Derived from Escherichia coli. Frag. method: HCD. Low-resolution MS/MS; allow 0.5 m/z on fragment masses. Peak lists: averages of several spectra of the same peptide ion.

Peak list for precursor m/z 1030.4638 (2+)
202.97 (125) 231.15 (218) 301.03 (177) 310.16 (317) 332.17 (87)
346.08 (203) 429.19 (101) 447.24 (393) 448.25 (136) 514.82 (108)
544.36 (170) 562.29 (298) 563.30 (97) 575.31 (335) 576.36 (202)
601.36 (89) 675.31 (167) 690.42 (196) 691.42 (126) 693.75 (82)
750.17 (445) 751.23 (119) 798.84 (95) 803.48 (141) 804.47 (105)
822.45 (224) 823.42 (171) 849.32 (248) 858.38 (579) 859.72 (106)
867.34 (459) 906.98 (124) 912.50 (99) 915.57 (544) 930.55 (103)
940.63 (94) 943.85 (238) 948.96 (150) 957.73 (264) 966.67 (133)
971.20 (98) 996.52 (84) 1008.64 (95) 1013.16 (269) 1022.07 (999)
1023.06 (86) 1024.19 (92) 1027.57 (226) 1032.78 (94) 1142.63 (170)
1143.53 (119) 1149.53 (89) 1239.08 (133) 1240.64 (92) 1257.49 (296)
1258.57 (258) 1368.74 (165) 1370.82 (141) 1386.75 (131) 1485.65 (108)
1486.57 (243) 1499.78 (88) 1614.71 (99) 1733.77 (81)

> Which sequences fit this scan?
TEDTDLQDDSHIDKHYK
Est. probability: 99%

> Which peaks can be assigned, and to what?
202.97 = a2, 231.15 = b2, 310.16 = y2, 346.08 = b3, 429.19 = b4-18 or y3-18, 447.24 = y3, 448.25 = y3 isotope, 562.29 = b5, 563.30 = b5 isotope, 575.31 = y4, 675.31 = b6, 690.42 = y5, 750.17 = y12^2, 803.48 = y6, 858.38 = y14^2, 915.57 = y15^2, 940.63 = y7, 1027.57 = y8, 1142.63 = y9, 1143.53 = y9 isotope, 1257.49 = b11, 1258.57 = b11 isotope, 1485.65 = b13, 1733.77 = b15-17

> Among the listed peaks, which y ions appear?
y2, y3, y4, y5, y6, y7, y8, y9, y12, y14 and y15.

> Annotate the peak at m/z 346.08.
The peak at m/z 346.08 is b3: the first 3 residues (TED), charge 1+.